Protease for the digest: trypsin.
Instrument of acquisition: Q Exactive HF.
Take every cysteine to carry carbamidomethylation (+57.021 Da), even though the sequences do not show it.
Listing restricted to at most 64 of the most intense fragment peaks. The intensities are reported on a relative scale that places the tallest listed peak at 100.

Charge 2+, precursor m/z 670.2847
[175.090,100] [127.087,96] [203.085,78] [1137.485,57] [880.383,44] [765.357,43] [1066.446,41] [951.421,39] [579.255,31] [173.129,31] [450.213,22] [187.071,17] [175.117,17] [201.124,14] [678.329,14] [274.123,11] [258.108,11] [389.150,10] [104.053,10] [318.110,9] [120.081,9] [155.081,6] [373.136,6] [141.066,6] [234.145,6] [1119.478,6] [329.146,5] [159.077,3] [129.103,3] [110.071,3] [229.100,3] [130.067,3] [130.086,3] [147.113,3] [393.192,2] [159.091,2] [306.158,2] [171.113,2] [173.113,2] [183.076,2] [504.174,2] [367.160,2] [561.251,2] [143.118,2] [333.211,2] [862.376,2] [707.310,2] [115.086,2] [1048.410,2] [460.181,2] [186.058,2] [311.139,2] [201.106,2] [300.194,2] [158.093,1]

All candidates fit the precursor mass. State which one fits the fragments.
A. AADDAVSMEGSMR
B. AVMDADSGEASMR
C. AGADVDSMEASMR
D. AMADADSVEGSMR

D: AMADADSVEGSMR.

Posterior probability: 0.99
Peak identities: 104.053 [M immonium], 158.093 [y1-NH3], 159.077 [int. AD-CO], 175.090 [a2], 175.117 [y1], 187.071 [int. AD], 203.085 [b2], 258.108 [int. ADA], 274.123 [b3], 306.158 [y2], 318.110 [int. MAD], 373.136 [int. ADAD], 389.150 [b4], 393.192 [y3], 450.213 [y4], 460.181 [b5], 579.255 [y5], 678.329 [y6], 765.357 [y7], 862.376 [y8-H2O], 880.383 [y8], 951.421 [y9], 1066.446 [y10], 1119.478 [y11-H2O], 1137.485 [y11]